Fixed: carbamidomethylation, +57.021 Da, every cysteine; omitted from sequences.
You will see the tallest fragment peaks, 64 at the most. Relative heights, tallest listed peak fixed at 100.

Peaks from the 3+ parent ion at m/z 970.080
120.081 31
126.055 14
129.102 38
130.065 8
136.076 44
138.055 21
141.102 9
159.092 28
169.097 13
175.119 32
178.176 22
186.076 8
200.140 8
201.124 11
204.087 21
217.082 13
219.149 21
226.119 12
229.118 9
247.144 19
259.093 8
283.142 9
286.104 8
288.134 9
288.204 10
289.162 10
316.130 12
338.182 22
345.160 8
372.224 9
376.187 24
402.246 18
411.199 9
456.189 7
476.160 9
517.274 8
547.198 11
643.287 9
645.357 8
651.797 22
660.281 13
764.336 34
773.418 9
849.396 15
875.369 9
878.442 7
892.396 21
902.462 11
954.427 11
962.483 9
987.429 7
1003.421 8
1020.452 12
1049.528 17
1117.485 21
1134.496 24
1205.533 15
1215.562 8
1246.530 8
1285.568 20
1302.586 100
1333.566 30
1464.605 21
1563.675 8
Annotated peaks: y1 (175.119), y2 (289.162), y3 (402.246), y4 (517.274), y6 (764.336), y7 (892.396), y8 (1020.452), y9 (1134.496), y10 (1205.533), y11 (1302.586), y11++ (651.797), b2 (316.130), b3 (476.160), b4 (547.198), b5 (660.281), y7-NH3 (875.369), y8-NH3 (1003.421), y11-NH3 (1285.568), y11-NH3++ (643.287), a2 (288.134), internal PA-CO (141.102), internal PA (169.097), internal DL-CO (201.124), internal SE (217.082), internal DL (229.118), internal PAN (283.142), internal CAI (345.160), internal IFD (376.187), internal PANQ (411.199), Imm-F (120.081), Imm-Y (136.076), Imm-W (159.092)
Interpretation: WECAIFDSYSESMPANQQSCDLNR
Probability: 99%
Modified residues: only the fixed ones; Chemical formula: C121H178N34O44S3; Monoisotopic mass: 2907.1898 Da; Matched intensity: 58%; Protein: RalBP1-associated Eps domain-containing protein 2 (Reps2, Q80XA6); Position in protein: 364-387; Taxon: Mus musculus; Neutral mass: 2907.218 Da

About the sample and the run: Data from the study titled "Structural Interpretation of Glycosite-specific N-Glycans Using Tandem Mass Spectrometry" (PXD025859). Conditions of this sample: organism: Mus musculus; material: brain; treatment: untreated; extract: MAX glycopeptide enrichment. Digestion enzyme: trypsin. The instrument in this experiment was Orbitrap Fusion Lumos; ions were fragmented by HCD.